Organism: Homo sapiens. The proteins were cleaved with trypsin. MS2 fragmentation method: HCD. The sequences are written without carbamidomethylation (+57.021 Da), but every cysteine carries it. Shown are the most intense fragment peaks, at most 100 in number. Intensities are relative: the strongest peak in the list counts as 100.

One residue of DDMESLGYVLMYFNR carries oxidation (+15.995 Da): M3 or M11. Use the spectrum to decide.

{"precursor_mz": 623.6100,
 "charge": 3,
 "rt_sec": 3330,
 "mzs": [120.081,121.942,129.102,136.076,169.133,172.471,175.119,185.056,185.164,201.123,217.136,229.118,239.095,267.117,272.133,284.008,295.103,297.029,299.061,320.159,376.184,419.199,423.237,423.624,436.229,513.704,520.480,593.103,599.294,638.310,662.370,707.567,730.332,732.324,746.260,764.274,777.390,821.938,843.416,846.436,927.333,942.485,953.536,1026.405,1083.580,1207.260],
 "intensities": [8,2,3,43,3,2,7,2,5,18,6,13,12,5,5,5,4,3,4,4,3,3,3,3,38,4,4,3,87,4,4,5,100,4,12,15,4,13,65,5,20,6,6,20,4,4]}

M3 bears the modification, and the peptide is DDM(ox)ESLGYVLMYFNR. A fit to y5 at 730.332, y6 at 843.416 and b9 at 1026.405 is obtained with M3 and not with M11.

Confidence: 99%
Labelled peaks:
y5	730.332
y4	599.294
y6	843.416
imm(Y)	136.076
y3	436.229
b9	1026.405
b8	927.333
internal SL	201.123
b7	764.274
b7-H2O	746.260
imm(F)	120.081
y1	175.119
y7	942.485
y2-NH3	272.133
internal GYV	320.159
y3-NH3	419.199